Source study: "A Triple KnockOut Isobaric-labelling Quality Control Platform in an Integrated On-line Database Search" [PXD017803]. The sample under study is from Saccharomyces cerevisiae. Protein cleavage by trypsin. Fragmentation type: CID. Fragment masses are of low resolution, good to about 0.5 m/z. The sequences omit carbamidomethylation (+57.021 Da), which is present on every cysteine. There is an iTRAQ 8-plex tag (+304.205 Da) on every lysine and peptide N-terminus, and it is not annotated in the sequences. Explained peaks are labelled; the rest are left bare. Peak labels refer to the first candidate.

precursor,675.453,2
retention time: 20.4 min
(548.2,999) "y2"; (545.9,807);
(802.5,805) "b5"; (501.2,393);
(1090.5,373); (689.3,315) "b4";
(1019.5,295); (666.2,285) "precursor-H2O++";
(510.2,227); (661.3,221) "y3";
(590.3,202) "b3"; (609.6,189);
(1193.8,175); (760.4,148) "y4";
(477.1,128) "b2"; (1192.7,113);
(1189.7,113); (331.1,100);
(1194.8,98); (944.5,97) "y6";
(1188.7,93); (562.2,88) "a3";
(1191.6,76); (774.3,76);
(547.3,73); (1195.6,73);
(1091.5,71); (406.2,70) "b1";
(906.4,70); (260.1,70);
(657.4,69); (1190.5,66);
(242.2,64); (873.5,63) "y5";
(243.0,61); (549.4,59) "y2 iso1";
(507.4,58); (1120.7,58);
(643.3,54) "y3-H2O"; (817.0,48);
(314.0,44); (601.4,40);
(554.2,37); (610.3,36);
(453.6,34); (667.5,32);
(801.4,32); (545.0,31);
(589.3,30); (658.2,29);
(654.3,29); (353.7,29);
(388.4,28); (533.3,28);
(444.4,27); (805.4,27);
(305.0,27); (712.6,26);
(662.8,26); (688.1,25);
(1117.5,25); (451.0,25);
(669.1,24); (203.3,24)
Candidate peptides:
* TAIVIPK: 99%
PTMs: only the fixed ones | Molecular formula: C49[13C]14H112N14[15N]2O15 | Cleavages seen: 5 of 6 | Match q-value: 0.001 | Protein: Probable alpha-1,6-mannosyltransferase MNN11 (MNN11, P46985) | Protein's organism: Saccharomyces cerevisiae | Neutral mass: 1348.891 Da | Order not fixed by the main ion series: P6-K7